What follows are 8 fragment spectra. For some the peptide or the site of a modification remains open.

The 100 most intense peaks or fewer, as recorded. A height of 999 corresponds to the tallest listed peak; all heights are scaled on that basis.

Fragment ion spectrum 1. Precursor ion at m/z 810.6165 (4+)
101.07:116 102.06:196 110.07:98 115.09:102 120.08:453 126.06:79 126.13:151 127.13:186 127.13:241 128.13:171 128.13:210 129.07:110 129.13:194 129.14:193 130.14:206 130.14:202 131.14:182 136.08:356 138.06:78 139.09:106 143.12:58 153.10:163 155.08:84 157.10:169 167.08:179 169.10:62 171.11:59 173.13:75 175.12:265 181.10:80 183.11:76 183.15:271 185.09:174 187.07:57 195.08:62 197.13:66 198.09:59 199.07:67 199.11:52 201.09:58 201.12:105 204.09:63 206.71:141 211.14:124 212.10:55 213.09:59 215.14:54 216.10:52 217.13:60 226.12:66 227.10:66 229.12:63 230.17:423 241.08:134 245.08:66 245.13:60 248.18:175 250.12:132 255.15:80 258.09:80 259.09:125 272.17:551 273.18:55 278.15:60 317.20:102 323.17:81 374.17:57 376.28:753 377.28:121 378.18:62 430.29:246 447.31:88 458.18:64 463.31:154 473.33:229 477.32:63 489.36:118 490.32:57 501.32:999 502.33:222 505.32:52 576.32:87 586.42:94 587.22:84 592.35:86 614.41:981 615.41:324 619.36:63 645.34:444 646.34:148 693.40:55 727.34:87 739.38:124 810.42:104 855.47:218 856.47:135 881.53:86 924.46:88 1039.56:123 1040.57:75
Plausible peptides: unidentified
Precursor neutral mass: 3238.437 Da

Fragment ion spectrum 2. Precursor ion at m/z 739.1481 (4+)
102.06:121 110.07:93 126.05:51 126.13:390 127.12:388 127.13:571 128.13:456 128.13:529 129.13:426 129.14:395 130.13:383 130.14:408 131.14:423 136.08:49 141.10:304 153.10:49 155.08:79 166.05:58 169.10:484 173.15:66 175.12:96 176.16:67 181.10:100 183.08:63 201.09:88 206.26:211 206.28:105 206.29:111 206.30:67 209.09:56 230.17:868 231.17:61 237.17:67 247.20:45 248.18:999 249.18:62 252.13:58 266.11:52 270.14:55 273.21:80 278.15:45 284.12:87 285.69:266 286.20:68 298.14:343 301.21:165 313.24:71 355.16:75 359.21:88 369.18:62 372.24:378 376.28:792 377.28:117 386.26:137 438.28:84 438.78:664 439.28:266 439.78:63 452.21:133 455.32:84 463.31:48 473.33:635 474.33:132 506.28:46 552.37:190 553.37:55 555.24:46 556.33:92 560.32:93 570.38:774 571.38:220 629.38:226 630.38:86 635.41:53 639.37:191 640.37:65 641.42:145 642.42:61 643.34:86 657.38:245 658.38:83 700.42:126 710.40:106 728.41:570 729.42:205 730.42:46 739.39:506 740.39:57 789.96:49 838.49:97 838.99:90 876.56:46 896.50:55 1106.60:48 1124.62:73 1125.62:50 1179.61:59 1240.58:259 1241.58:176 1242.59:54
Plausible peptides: unidentified
Precursor neutral mass: 2952.563 Da

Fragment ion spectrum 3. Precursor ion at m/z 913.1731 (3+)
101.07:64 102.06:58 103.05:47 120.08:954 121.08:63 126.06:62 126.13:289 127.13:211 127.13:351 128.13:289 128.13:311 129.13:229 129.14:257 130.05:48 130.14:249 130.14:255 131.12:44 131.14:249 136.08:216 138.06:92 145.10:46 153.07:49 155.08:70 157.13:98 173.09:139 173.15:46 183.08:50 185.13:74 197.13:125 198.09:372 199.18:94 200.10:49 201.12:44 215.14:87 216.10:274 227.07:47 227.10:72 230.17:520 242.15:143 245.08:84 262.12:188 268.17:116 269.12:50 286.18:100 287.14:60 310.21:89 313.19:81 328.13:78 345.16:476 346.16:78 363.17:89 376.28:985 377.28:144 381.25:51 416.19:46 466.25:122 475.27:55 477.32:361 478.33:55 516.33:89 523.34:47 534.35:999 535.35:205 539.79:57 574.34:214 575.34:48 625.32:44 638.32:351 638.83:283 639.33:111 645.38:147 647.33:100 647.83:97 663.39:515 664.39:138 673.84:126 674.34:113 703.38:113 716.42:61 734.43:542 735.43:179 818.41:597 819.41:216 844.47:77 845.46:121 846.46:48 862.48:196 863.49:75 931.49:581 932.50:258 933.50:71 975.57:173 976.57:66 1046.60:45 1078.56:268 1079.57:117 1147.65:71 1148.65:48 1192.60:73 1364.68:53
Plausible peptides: no reliable match
Precursor neutral mass: 2736.497 Da

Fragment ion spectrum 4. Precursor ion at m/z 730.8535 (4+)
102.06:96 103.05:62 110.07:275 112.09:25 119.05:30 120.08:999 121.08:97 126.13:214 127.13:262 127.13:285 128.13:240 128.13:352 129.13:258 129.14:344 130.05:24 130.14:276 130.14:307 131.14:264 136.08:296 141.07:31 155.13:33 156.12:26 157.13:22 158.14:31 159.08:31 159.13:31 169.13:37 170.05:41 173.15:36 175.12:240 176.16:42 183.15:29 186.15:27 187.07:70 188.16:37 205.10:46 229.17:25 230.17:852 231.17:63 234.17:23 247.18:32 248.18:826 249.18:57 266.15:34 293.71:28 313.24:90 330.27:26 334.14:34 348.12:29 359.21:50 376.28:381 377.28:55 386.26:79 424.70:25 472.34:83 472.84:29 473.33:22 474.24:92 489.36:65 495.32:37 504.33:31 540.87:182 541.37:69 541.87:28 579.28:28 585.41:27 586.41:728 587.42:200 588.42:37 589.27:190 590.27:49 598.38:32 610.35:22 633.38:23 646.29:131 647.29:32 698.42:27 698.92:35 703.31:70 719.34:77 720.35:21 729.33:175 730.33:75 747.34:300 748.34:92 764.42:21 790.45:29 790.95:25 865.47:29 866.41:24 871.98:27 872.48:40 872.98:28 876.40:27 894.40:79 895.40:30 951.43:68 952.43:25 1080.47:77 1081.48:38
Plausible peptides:
- [+229.1629]-EDDGTFGEYS[+79.9663]DAEDHK[+229.1629]PLK[+229.1629] | high, 98%
Mods: a TMT 6/10/11-plex tag on the N-terminus, phosphorylation on S10, a TMT 6/10/11-plex tag on K16 and a TMT 6/10/11-plex tag on K19 | Bond coverage: 15 of 18 | Taxon: Homo sapiens | Precursor neutral mass: 2919.385 Da
Identified fragments: 120.08 (imm. F), 230.17 (tag ion), 586.41 (y3), 376.28 (y1), 128.13 (reporter ion), 129.14 (reporter ion), 130.14 (reporter ion), 747.34 (b5), 136.08 (imm. Y), 127.13 (reporter ion), 130.14 (reporter ion), 110.07 (imm. H), 131.14 (reporter ion), 127.13 (reporter ion), 129.13 (reporter ion), 128.13 (reporter ion), 126.13 (reporter ion), 587.42 (y3 isotope), 589.27 (b3), 540.87 (y5(2+)), 646.29 (b4), 121.08 (imm. F isotope), 102.06 (imm. E), 474.24 (b2), 748.34 (b5 isotope), 472.34 (y4(2+)), 894.40 (b6), 719.34 (a5), 1080.47 (b8), 187.07 (internal GE), 541.37 (y5(2+) isotope), 951.43 (b7), 489.36 (y2), 231.17 (tag ion isotope), 377.28 (y1 isotope), 359.21 (b1), 590.27 (b3 isotope), 205.10 (internal FG), 872.48 (y11-H3PO4(2+) isotope), 1081.48 (b8 isotope), 588.42 (y3 2nd isotope), 495.32 (internal HK[+229.1629]), 698.92 (y8(2+) isotope), 334.14 (internal FGE), 647.29 (b4 isotope), 598.38 (y6(2+)), 141.07 (internal GT-H2O), 159.08 (internal GT), 895.40 (b6 isotope), 472.84 (y4(2+) isotope), 790.45 (y10-H3PO4(2+)), 293.71 (y3(2+)), 872.98 (y11-H3PO4(2+) 2nd isotope), 541.87 (y5(2+) 2nd isotope), 876.40 (b6-H2O), 698.42 (y8(2+)), 871.98 (y11-H3PO4(2+)), 952.43 (b7 isotope), 790.95 (y10-H3PO4(2+) isotope), 866.41 (a6), 610.35 (internal DHK[+229.1629]), 720.35 (a5 isotope)

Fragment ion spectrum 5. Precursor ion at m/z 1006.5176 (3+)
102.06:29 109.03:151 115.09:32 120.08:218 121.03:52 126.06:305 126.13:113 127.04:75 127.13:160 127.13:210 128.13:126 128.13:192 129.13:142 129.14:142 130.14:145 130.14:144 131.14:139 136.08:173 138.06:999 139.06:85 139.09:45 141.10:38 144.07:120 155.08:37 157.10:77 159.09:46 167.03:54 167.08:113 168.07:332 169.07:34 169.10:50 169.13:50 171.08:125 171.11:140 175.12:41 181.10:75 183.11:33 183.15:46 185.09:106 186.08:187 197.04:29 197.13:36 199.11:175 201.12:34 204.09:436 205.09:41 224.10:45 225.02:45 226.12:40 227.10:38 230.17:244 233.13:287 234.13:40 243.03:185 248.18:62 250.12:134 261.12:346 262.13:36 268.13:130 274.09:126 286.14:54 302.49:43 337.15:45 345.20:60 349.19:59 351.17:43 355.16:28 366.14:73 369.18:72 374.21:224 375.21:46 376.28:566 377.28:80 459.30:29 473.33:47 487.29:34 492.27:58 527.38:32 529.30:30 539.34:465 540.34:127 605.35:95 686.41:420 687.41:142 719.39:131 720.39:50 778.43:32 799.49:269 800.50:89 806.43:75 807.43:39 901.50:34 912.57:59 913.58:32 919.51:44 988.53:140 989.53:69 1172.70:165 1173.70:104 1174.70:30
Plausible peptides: no peptide assigned
Precursor neutral mass: 3016.531 Da

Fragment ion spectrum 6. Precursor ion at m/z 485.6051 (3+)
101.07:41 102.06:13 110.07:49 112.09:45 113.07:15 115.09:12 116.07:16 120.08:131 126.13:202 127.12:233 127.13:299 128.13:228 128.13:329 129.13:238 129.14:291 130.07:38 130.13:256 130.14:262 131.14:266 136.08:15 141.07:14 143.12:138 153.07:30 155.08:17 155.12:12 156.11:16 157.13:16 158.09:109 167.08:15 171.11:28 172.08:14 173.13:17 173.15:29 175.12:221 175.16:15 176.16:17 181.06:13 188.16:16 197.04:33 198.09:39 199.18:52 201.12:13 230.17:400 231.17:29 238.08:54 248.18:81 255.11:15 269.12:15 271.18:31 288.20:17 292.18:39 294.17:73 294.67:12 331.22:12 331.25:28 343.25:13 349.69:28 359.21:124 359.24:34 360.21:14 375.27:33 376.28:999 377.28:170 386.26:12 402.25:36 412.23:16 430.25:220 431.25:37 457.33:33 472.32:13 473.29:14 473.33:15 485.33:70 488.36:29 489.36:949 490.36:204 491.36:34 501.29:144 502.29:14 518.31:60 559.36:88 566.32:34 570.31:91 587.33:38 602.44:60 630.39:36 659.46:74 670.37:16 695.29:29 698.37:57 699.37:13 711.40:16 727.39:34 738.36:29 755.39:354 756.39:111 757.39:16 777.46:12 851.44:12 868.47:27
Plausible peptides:
- [+229.1629]-EAAS[+79.9663]QGLLK[+229.1629] | high, 99%
Mods: a TMT 6/10/11-plex tag on the N-terminus, phosphorylation on S4 and a TMT 6/10/11-plex tag on K9 | Bond coverage: 7 of 8 | Taxon: Homo sapiens | Precursor neutral mass: 1453.793 Da
Identified fragments: 376.28 (y1), 489.36 (y2), 230.17 (tag ion), 755.39 (b6-H3PO4), 128.13 (reporter ion), 127.13 (reporter ion), 129.14 (reporter ion), 131.14 (reporter ion), 130.14 (reporter ion), 130.13 (reporter ion), 129.13 (reporter ion), 127.12 (reporter ion), 128.13 (reporter ion), 430.25 (b2), 490.36 (y2 isotope), 126.13 (reporter ion), 377.28 (y1 isotope), 501.29 (b3), 143.12 (internal GL-CO), 359.21 (b1), 756.39 (b6-H3PO4 isotope), 570.31 (b4-H3PO4), 659.46 (y4), 602.44 (y3), 698.37 (b5-H3PO4), 101.07 (imm. Q), 431.25 (b2 isotope), 402.25 (a2), 491.36 (y2 2nd isotope), 231.17 (tag ion isotope), 171.11 (internal GL), 868.47 (b7-H3PO4), 757.39 (b6-H3PO4 2nd isotope), 412.23 (b2-H2O), 473.29 (a3), 502.29 (b3 isotope), 360.21 (b1 isotope), 699.37 (b5-H3PO4 isotope), 102.06 (imm. E), 331.22 (a1)

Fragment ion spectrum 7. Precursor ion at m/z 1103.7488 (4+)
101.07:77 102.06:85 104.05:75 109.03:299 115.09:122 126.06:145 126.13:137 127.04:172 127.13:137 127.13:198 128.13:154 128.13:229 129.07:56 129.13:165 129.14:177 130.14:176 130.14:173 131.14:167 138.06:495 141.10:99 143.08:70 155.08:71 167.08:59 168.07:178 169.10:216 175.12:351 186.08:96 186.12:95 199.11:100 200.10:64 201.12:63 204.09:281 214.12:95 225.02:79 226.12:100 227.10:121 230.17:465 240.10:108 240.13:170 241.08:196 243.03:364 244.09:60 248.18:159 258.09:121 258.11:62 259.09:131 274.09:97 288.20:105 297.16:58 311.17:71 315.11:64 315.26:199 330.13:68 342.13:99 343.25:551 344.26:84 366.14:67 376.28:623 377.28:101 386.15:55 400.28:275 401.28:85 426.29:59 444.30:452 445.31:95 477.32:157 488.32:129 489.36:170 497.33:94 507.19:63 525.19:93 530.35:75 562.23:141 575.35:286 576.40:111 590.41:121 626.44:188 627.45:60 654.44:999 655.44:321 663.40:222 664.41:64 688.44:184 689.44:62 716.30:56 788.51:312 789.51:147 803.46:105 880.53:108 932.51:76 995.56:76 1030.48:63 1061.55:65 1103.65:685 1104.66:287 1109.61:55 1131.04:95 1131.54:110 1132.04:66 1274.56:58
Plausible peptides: unidentified
Precursor neutral mass: 4410.966 Da

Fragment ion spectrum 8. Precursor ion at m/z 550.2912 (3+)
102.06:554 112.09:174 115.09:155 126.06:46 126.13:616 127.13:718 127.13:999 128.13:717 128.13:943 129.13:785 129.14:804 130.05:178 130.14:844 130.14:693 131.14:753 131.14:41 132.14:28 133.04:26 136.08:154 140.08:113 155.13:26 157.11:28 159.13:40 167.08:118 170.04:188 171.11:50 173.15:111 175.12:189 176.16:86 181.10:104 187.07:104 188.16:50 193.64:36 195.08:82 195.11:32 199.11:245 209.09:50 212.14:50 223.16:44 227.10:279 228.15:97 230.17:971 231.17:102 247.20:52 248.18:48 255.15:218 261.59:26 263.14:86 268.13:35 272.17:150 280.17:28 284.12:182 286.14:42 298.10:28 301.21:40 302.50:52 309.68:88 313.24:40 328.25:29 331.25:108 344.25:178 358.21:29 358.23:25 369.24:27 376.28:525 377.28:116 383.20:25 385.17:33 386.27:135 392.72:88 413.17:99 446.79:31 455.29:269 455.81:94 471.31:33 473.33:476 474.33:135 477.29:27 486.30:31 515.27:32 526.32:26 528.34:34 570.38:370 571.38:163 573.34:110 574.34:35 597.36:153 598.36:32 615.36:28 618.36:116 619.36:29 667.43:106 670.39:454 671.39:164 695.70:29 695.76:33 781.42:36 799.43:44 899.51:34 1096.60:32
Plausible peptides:
- [+229.1629]-RS[+79.9663]PTVEPSTLPR | high, 98%
Mods: a TMT 6/10/11-plex tag on the N-terminus and phosphorylation on S2 | Bond coverage: 8 of 11 | Taxon: Homo sapiens | Precursor neutral mass: 1647.852 Da
Identified fragments: 127.13 (reporter ion), 230.17 (tag ion), 128.13 (reporter ion), 130.14 (reporter ion), 129.14 (reporter ion), 129.13 (reporter ion), 131.14 (reporter ion), 127.13 (reporter ion), 128.13 (reporter ion), 130.14 (reporter ion), 126.13 (reporter ion), 102.06 (imm. E), 670.39 (y6), 455.29 (b2-H3PO4), 255.15 (y2-NH3), 175.12 (y1), 112.09 (imm. R-NH3), 671.39 (y6 isotope), 272.17 (y2), 386.27 (b1), 573.34 (y5), 231.17 (tag ion isotope), 228.15 (b2-H3PO4(2+)), 799.43 (y7), 131.14 (reporter ion), 781.42 (y7-H2O), 193.64 (b1(2+)), 574.34 (y5 isotope), 1096.60 (y10), 486.30 (y4), 132.14 (reporter ion isotope), 157.11 (y1-H2O)

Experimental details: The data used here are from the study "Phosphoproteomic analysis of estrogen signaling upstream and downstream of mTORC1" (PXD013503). The sample originates from Homo sapiens. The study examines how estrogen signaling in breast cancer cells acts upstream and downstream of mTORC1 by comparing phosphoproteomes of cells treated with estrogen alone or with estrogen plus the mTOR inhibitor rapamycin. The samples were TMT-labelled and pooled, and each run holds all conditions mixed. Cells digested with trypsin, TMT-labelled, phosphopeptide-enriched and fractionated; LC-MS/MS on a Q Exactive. Spectra from Q Exactive.